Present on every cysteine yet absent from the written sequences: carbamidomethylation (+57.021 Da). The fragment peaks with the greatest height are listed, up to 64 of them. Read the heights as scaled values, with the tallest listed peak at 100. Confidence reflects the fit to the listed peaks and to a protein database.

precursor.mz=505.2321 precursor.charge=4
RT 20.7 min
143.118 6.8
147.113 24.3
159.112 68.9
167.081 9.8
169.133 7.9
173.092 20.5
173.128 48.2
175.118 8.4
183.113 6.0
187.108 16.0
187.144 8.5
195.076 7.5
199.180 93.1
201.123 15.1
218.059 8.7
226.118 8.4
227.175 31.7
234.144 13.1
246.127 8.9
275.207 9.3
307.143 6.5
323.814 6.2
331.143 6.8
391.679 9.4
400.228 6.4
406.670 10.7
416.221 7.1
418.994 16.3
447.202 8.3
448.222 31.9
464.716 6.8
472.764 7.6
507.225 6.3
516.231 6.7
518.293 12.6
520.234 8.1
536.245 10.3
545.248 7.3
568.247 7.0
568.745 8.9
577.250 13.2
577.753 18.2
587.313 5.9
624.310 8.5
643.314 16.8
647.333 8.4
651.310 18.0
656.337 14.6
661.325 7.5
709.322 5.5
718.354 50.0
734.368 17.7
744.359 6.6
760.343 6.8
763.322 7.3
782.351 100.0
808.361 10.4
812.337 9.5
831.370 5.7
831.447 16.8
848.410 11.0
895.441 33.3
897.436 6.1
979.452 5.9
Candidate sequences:
1) CGLTEHNVQMNSEENKK	secure, 99%
Mods: only the fixed ones
Precursor mass error: -0.0 ppm
Bond coverage: 10 of 16
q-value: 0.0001
Protein: Testin (TES, A0A671V1X9)
Organism: Sparus aurata
Measured neutral mass: 2016.899 Da
Fragment matches:
- 147.113: y1
- 218.059: b2
- 275.207: y2
- 331.143: b3
- 406.670: b7²⁺
- 447.202: b8-H2O²⁺
- 518.293: y4
- 520.234: b9²⁺
- 545.248: y9-H2O²⁺
- 647.333: y5
- 734.368: y6
- 812.337: b7
- 848.410: y7
- 979.452: y8

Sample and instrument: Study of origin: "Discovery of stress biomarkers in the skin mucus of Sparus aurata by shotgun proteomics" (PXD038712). The analysed material came from Sparus aurata. Sample conditions: material: skin mucus; treatment: hypoxia. Proteins were digested with trypsin. Acquired on Q Exactive.